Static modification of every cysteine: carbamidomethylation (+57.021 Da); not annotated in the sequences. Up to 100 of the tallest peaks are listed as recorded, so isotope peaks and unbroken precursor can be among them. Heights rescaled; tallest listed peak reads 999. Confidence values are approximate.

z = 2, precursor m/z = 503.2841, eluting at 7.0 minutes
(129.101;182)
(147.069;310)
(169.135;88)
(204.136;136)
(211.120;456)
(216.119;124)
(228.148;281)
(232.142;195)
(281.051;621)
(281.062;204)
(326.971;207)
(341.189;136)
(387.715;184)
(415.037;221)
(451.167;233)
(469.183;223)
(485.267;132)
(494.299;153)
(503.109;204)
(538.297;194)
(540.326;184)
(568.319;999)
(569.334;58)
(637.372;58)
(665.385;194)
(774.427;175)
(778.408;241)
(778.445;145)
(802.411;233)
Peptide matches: {"ARPVSGPHGK": 0.90}
Mods: none | Formula: C43H72N16O12 | Calculated mass: 1004.5516 Da | Precursor mass error: +2.1 ppm | Bonds covered: 4 of 9 | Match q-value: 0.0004 | Observed mass: 1004.554 Da
Explained peaks:
y(2): 204.136
y(3): 341.189
y(8): 778.408
b(2): 228.148
b(6): 568.319
b(7): 665.385
b(8): 802.411
y(1)-H2O: 129.101
b(2)-NH3: 211.120
a(6): 540.326
a(7): 637.372
a(8): 774.427

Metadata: The study checks expression of a recombinant fusion protein (MPB70 C-terminal region with the SARS-CoV-2 spike receptor-binding domain) in Mycobacterium bovis BCG. Culture filtrate and cell lysate of parental BCG and recombinant BCG 70C-RBD were separated by SDS-PAGE, and bands near 40 and 60 kDa were analysed by LC-MS/MS. Conditions of this sample: organism: Mycobacterium bovis BCG; medium: Sauton medium; extract: SDS-PAGE gel band, in-gel trypsin digest. Digestion: trypsin. Analysis was carried out on TripleTOF 5600.